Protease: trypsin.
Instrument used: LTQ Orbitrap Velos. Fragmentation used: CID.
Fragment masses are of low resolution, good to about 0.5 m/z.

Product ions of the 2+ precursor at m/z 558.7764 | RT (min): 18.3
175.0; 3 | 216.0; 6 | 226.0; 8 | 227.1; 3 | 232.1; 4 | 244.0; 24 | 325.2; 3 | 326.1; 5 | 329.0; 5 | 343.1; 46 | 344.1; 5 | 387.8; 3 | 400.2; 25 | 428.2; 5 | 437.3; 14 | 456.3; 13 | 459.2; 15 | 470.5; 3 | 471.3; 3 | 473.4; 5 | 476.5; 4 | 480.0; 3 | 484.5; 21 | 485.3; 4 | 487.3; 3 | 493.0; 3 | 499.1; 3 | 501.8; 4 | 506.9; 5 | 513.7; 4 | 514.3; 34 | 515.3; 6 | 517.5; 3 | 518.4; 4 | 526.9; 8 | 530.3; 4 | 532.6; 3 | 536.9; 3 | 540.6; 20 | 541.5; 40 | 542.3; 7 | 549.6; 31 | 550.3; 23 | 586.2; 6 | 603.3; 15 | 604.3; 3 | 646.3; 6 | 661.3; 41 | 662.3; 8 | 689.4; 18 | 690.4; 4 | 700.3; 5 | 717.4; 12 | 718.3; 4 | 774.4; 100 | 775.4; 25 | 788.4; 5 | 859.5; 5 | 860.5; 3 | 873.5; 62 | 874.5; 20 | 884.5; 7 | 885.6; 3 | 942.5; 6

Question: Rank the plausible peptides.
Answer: NEVLM(ox)NPQR
Probability correct: 99%

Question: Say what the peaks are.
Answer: {"y1": 175.0, "a2": 216.0, "b2-H2O": 226.0, "b2": 244.0, "b3-H2O": 325.2, "b3-NH3": 326.1, "b3": 343.1, "y3": 400.2, "y7²⁺": 437.3, "b4": 456.3, "y4": 514.3, "y4 isotope": 515.3, "precursor-H2O²⁺": 549.6, "b5-NH3": 586.2, "b5": 603.3, "b5 isotope": 604.3, "y5": 661.3, "y5 isotope": 662.3, "a6": 689.4, "b6-NH3": 700.3, "b6": 717.4, "b6 isotope": 718.3, "y6": 774.4, "y6 isotope": 775.4, "y7": 873.5, "y7 isotope": 874.5, "b8": 942.5}

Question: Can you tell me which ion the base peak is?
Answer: m/z 774.4 is identified as y6, representing the last 6 residues (LMNPQR), charge 1+.